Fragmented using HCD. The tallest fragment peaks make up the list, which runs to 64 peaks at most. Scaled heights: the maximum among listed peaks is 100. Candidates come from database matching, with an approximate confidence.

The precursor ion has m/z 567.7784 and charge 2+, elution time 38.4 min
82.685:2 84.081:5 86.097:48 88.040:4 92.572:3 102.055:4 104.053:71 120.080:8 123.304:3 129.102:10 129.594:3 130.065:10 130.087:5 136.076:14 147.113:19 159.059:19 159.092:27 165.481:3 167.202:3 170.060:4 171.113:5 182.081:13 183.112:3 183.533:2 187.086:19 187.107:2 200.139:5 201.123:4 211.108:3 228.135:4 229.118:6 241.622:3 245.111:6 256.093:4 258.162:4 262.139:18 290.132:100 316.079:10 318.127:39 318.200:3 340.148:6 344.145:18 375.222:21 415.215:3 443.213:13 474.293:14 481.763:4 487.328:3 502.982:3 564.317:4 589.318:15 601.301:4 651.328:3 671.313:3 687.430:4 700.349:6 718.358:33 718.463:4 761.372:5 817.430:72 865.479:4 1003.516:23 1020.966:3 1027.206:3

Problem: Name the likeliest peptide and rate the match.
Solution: MWVEDVLDK
Confidence: very strong
Other candidates: n/a

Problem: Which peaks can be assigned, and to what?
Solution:
| m/z | ion |
|---|---|
| 84.081 | K-NH3 immonium |
| 86.097 | L/I immonium |
| 88.040 | D immonium |
| 102.055 | E immonium |
| 104.053 | M immonium |
| 129.102 | y1-H2O |
| 130.087 | y1-NH3 |
| 147.113 | y1 |
| 159.092 | W immonium |
| 201.123 | internal VE-CO |
| 211.108 | internal VE-H2O |
| 229.118 | internal VE |
| 245.111 | y2-NH3 |
| 262.139 | y2 |
| 290.132 | a2 |
| 318.127 | b2 |
| 344.145 | internal VED |
| 375.222 | y3 |
| 443.213 | internal VEDV |
| 474.293 | y4 |
| 589.318 | y5 |
| 700.349 | y6-H2O |
| 718.358 | y6 |
| 817.430 | y7 |
| 1003.516 | y8 |

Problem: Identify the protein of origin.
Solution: Prenylcysteine oxidase 1 (PCYOX1, Q9UHG3), residues 154 to 162.

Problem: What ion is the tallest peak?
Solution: m/z 290.132 corresponds to a2, i.e. the first 2 residues (MW), charge 1+, minus CO.

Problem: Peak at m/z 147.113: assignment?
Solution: The signal at m/z 147.113 is annotated y1: the last residue (K), charge 1+.